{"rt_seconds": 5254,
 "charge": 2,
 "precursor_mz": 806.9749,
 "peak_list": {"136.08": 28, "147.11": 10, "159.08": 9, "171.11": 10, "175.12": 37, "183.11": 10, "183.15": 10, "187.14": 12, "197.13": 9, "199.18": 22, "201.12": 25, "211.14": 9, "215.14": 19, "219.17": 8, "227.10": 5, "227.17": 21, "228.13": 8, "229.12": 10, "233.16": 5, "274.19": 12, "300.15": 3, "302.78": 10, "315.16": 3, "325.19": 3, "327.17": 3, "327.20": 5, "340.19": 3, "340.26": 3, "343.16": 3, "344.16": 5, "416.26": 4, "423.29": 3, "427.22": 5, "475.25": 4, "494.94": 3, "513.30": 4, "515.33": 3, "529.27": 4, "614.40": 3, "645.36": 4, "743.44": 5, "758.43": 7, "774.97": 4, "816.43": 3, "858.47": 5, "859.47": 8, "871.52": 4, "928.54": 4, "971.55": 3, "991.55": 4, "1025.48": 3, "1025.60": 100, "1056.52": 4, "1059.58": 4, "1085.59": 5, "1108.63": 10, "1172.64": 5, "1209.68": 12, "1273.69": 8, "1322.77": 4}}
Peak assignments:
  171.11 internal GL
  175.12 y1+
  187.14 internal LT-CO
  197.13 internal LT-H2O
  199.18 a2+
  201.12 internal Q[Deamidated]V-CO
  215.14 internal LT
  227.17 b2+
  229.12 internal Q[Deamidated]V
  274.19 y2+
  340.26 b3+
  423.29 b4-H2O+
  475.25 internal LLTM[Oxidation]
  513.30 y9++
  645.36 y5+
  758.43 y6+
  774.97 precursor-CH4SO++
  871.52 y7+
  928.54 y8+
  1025.60 y9+
  1108.63 y10-CH4SO+
  1172.64 y10+
  1209.68 y11-CH4SO+
  1273.69 y11+
  1322.77 y12-CH4SO+
Best candidate: LLLTM[Oxidation]PGLIELQ[Deamidated]VR (confidence 0.80)
Observed mass: 1611.935 Da

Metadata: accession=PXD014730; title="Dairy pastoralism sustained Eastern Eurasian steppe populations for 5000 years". Enzymatic digestion was performed using trypsin. Data acquired on Q Exactive.